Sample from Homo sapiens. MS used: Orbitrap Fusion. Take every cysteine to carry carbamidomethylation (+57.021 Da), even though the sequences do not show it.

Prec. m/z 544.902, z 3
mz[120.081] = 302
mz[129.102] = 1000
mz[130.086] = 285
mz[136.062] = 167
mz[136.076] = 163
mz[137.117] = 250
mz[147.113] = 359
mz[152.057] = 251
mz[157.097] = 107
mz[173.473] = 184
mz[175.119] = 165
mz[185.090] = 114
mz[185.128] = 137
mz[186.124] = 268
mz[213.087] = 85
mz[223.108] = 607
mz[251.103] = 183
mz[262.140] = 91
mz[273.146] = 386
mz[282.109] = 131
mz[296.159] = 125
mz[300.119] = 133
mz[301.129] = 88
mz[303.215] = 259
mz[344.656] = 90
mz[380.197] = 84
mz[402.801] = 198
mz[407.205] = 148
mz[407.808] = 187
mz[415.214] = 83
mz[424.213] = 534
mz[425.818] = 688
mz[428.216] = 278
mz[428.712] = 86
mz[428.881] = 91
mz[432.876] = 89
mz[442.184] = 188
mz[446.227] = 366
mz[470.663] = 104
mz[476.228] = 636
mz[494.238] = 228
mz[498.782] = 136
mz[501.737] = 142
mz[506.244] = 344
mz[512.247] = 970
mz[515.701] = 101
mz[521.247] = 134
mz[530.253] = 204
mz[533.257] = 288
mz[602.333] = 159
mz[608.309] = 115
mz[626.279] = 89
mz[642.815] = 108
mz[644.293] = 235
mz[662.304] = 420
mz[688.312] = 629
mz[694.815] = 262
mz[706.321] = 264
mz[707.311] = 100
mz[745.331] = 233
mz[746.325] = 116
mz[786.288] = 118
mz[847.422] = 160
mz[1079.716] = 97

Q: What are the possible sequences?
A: RSYS[Phospho]PDGKESPSDK
Confidence in the match: 98%

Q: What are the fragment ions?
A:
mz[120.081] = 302 [unassigned]
mz[129.102] = 1000 [y1-H2O]
mz[130.086] = 285 [y1-NH3]
mz[136.062] = 167 [unassigned]
mz[136.076] = 163 [Imm-Y]
mz[137.117] = 250 [unassigned]
mz[147.113] = 359 [y1]
mz[152.057] = 251 [unassigned]
mz[157.097] = 107 [SP-CO internal]
mz[173.473] = 184 [unassigned]
mz[175.119] = 165 [unassigned]
mz[185.090] = 114 [SP internal]
mz[185.128] = 137 [unassigned]
mz[186.124] = 268 [GK internal]
mz[213.087] = 85 [PD internal]
mz[223.108] = 607 [SY-CO internal]
mz[251.103] = 183 [SY internal]
mz[262.140] = 91 [y2]
mz[273.146] = 386 [unassigned]
mz[282.109] = 131 [PSD-H2O internal]
mz[296.159] = 125 [unassigned]
mz[300.119] = 133 [PSD internal]
mz[301.129] = 88 [unassigned]
mz[303.215] = 259 [unassigned]
mz[344.656] = 90 [b6-H3PO4++]
mz[380.197] = 84 [unassigned]
mz[402.801] = 198 [unassigned]
mz[407.205] = 148 [b3]
mz[407.808] = 187 [unassigned]
mz[415.214] = 83 [y8-H2O++]
mz[424.213] = 534 [y8++]
mz[425.818] = 688 [unassigned]
mz[428.216] = 278 [y4-H2O]
mz[428.712] = 86 [unassigned]
mz[428.881] = 91 [unassigned]
mz[432.876] = 89 [unassigned]
mz[442.184] = 188 [unassigned]
mz[446.227] = 366 [y4]
mz[470.663] = 104 [unassigned]
mz[476.228] = 636 [b4-H3PO4]
mz[494.238] = 228 [unassigned]
mz[498.782] = 136 [unassigned]
mz[501.737] = 142 [b9-H3PO4++]
mz[506.244] = 344 [unassigned]
mz[512.247] = 970 [precursor-H3PO4+++]
mz[515.701] = 101 [unassigned]
mz[521.247] = 134 [y10-H2O++]
mz[530.253] = 204 [y10++]
mz[533.257] = 288 [y5]
mz[602.333] = 159 [unassigned]
mz[608.309] = 115 [unassigned]
mz[626.279] = 89 [unassigned]
mz[642.815] = 108 [unassigned]
mz[644.293] = 235 [y6-H2O]
mz[662.304] = 420 [y6]
mz[688.312] = 629 [b6-H3PO4]
mz[694.815] = 262 [b13-H3PO4++]
mz[706.321] = 264 [unassigned]
mz[707.311] = 100 [unassigned]
mz[745.331] = 233 [b7-H3PO4]
mz[746.325] = 116 [b7-H3PO4 isotope]
mz[786.288] = 118 [b6]
mz[847.422] = 160 [y8]
mz[1079.716] = 97 [unassigned]

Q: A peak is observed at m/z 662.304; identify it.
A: That's y6 at m/z 662.304, in other words the last 6 residues (ESPSDK), charge 1+.

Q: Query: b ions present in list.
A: b3 and b6.